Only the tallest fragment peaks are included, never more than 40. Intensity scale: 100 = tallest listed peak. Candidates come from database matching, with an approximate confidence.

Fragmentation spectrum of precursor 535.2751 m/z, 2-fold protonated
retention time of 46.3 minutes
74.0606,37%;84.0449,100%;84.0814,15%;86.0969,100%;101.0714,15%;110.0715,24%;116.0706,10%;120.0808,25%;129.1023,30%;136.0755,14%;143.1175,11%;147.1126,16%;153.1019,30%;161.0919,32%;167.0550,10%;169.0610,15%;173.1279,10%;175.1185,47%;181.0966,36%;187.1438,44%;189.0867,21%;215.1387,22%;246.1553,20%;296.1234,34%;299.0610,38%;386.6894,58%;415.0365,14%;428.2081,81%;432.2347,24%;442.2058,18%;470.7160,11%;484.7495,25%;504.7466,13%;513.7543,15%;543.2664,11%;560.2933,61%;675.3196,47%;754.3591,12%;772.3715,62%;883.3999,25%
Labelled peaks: [(86.0969, "immonium L/I"), (84.0449, "immonium Q-NH3"), (428.2081, "y7 2+"), (772.3715, "y6"), (560.2933, "y4"), (386.6894, "y6 2+"), (175.1185, "y1"), (675.3196, "y5"), (187.1438, "a2"), (74.0606, "a1"), (181.0966, "int. T(-h2o)P"), (296.1234, "int. T(-h2o)PD"), (153.1019, "int. T(-h2o)P-CO"), (484.7495, "y8 2+"), (432.2347, "y3"), (215.1387, "b2"), (246.1553, "y2"), (101.0714, "immonium Q"), (754.3591, "y6-H2O"), (543.2664, "y4-NH3")]
Ranking:
1. TLT(-h2o)PDQWAR, 90%
Modified residues: dehydration on T3
Molecular formula: C48H72N14O14
Share of listed intensity explained: 70%
Cleavages seen: 8 of 8
Protein match: BolA-like protein 2 (BOLA2, Q9H3K6)
Precursor neutral mass: 1068.536 Da
Residues whose order the peaks leave open: none

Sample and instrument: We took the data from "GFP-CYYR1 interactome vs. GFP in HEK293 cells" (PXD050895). The sample is from Homo sapiens. Sample conditions: strain: HEK293; material: cell lysate; extract: GFP-Trap affinity pull-down. The digest was prepared with trypsin. Fragment spectra were generated by HCD and measured on Q Exactive HF-X.